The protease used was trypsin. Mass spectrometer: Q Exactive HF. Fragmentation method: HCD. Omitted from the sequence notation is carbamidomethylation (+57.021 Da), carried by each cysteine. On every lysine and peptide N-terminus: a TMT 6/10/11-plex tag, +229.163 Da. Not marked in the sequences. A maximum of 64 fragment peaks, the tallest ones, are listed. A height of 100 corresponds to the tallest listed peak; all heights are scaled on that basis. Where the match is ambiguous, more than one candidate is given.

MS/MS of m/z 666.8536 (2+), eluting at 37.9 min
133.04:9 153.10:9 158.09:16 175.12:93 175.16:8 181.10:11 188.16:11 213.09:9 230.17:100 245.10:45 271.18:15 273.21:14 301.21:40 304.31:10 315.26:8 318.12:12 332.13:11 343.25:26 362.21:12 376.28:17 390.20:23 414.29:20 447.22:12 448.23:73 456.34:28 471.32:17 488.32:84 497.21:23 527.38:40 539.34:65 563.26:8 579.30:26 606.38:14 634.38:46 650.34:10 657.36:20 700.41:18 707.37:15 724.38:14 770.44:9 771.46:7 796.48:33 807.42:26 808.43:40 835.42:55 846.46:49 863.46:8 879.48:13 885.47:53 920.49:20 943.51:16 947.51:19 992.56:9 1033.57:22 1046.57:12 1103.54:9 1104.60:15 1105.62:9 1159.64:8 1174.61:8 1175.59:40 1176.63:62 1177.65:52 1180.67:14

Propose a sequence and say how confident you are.
CGPLIDLCR
Certainty: 99%
Not ruled out: n/a

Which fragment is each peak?
- Imm-C(cam), 133.04
- y1-NH3, 158.09
- y1, 175.12
- intact tag, 230.17
- y2-NH3, 318.12
- a1, 362.21
- b1, 390.20
- b2, 447.22
- y3, 448.23
- y4, 563.26
- b4, 657.36
- b5, 770.44
- b6, 885.47
- y8, 943.51

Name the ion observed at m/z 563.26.
m/z 563.26 is due to y4, that is, the last 4 residues (DLCR), charge 1+.